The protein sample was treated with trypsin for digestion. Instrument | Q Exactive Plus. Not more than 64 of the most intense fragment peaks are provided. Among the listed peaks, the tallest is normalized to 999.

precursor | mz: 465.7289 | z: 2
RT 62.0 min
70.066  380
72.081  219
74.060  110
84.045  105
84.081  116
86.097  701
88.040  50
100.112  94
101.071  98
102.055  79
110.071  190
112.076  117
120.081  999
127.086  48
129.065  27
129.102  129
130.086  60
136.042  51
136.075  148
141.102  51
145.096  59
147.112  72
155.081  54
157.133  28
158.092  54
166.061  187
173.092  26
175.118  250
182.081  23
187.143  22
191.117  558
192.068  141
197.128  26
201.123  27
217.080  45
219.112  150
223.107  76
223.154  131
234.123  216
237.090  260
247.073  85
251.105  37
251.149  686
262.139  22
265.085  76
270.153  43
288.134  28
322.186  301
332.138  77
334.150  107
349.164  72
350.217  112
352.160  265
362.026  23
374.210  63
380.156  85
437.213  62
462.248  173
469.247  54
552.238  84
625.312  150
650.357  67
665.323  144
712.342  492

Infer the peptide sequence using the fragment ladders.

The precursor, m/z 465.7289 with charge state 2+, has neutral mass 929.443 Da.

y series, C-terminal residue first, counted from water plus a proton (19.018):
y1 175.118: +156.100 = R
y ion 349.164: +174.046 = perhaps S + S
y ion 462.248: +113.084 = L/I
y ion 625.312: +163.064 = Y
y ion 712.342: +87.030 = S
Delta (MH+ - last y): 218.11 = perhaps A + F (order unknown)

Putting the steps together: [218.11]SYL[174.046]R. This is not a full sequence. L = Leu or Ile.

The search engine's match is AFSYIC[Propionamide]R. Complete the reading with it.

Gap 218.11 -> AF (218.106)
Gap 174.046 -> C[Propionamide] (174.046)
The whole peptide comes to 929.443 Da, against 929.443 measured.

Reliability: good
Peaks accounted for:
- 86.10: immonium L/I
- 120.08: immonium F
- 136.08: immonium Y
- 158.09: y1-NH3
- 175.12: y1
- 191.12: a2
- 219.11: b2
- 288.13: b3-H2O
- 332.14: y2-NH3
- 349.16: y2
- 462.25: y3
- 625.31: y4
- 712.34: y5